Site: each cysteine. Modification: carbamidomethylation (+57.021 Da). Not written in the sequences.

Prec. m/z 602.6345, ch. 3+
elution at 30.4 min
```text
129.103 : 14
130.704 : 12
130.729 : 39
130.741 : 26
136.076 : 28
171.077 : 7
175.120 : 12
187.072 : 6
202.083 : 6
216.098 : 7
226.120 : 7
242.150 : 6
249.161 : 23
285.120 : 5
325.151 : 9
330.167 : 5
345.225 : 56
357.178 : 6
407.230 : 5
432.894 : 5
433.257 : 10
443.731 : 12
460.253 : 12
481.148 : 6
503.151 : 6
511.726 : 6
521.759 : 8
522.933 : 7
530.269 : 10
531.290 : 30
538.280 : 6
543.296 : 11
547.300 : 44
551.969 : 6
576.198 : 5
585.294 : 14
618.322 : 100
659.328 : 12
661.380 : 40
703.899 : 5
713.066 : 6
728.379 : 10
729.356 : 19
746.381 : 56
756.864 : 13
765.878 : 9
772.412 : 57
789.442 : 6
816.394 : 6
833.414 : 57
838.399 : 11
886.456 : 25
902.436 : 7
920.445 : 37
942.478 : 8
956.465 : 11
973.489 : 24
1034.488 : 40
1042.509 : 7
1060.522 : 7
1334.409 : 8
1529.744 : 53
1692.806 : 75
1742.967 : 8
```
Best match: IYRNPQNSSQSADGLR (0.99)
Elemental formula: C74H120N26O27 | Monoisotopic mass: 1804.8816 Da | Share of listed intensity explained: 74% | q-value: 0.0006 | From protein: Splicing factor U2AF 35 kDa subunit (U2AF1, Q01081) | Observed mass: 1804.882 Da
Ions assigned: y1+ +R 175.120; y3+ +GL 345.225; y4+ +D 460.253; y5+ +A 531.290; y6+ +S 618.322; y7+ +Q 746.381; y8+ +S 833.414; y9+ +S 920.445; y10+ +N 1034.488; y14+ 1529.744; y15+ +Y 1692.806; b3+ +IYR 433.257; b4+ +N 547.300; b6+ +PQ 772.412; b7+ +N 886.456; b7++ 443.731; b8+ +S 973.489; b9+ +S 1060.522; b15++ 816.394; y7-NH3+ 729.356; y9-H2O+ 902.436; y14-NH3++ 756.864; y15-NH3++ 838.399; b4-NH3+ 530.269; b8-NH3+ 956.465; b9-H2O+ 1042.509; b9-H2O++ 521.759; a2+ 249.161; internal-AD 187.072; internal-NS 202.083; internal-SQ 216.098; internal-PQ 226.120; internal-ADGL 357.178; Y immonium 136.076

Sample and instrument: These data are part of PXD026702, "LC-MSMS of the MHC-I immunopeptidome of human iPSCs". Source organism: Homo sapiens. Sample conditions: strain: Fibro-iPSC; material: cells; treatment: untreated; extract: MHC class I immunoprecipitation (W6/32). The spectra come from peptides that were not subjected to protease digestion. Data acquired on Q Exactive HF.